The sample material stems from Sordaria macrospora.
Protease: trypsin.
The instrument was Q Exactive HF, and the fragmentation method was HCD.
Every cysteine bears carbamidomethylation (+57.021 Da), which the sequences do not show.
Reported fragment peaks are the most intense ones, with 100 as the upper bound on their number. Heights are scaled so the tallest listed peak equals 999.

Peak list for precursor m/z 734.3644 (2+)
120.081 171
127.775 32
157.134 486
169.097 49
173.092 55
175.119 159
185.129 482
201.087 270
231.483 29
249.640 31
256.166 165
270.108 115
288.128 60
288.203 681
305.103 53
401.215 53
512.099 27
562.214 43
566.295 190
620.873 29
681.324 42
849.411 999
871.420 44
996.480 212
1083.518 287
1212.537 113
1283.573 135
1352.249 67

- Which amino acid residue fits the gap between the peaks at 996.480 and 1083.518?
  For a gap of 87.038, the match is serine (S), with residue mass 87.032.

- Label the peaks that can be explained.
  Imm-F	120.08
a(2)	157.13
internal-PA	169.10
internal-AE-CO	173.09
y(1)	175.12
b(2)	185.13
internal-AE	201.09
b(3)	256.17
y(2)	288.20
internal-PADYD	562.21
y(4)	566.30
y(5)	681.32
y(7)	849.41
y(8)	996.48
y(9)	1083.52

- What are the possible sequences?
  ALAESFPADYDIR (confident)

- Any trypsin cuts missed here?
  Missed sites: 0.

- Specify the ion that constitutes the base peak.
  Ion: y(7). m/z: 849.411. Corresponds to the last 7 residues (PADYDIR), charge 1+.

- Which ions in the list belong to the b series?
  b2 and b3.